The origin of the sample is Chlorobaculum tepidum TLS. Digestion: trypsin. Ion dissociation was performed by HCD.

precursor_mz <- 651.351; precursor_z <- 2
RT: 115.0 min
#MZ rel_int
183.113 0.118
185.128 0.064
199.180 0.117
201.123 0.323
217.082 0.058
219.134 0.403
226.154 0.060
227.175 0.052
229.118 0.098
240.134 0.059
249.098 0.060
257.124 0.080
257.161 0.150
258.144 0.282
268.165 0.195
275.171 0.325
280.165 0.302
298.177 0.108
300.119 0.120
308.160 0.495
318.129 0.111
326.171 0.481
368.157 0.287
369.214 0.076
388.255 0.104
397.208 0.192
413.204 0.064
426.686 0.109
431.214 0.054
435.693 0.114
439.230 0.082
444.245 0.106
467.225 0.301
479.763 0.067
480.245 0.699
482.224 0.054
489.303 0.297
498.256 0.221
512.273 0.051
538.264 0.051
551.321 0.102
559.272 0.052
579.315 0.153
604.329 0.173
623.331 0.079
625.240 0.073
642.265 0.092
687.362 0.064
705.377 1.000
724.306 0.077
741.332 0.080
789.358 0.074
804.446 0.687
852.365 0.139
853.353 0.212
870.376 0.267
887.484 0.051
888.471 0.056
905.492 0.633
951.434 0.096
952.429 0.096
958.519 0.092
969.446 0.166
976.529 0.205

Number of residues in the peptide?
Residue count: 12.

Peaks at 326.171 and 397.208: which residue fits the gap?
It works out to 71.037, which fits alanine (A) (residue mass 71.037).

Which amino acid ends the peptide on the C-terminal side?
Lysine (K)

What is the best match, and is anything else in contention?
(pyro)-QTLATVTDTIQK
Conf.: very strong, 99%

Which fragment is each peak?
int. TV-18	183.113
int. LA	185.128
int. TV	201.123
int. TD	217.082
y2-18	257.161
y2-17	258.144
y2	275.171
a3	298.177
int. TDT-18	300.119
b3-18	308.160
int. TDT	318.129
b3	326.171
a4	369.214
y3	388.255
b4	397.208
int. TDTI	431.214
y8-18(2+)	444.245
y9-18(2+)	479.763
b5-18	480.245
y4	489.303
b5	498.256
b6-18	579.315
y5	604.329
y6-18	687.362
y6	705.377
y7	804.446
y8-18	887.484
y8-17	888.471
y8	905.492
y9-18	958.519
y9	976.529
Probably mixed in: QHM(ox)TQVEVLSL, charge 2, m/z 650.83; its peaks: y2 219.134, b5 642.265, b6 741.332, b7 870.376, b8 969.446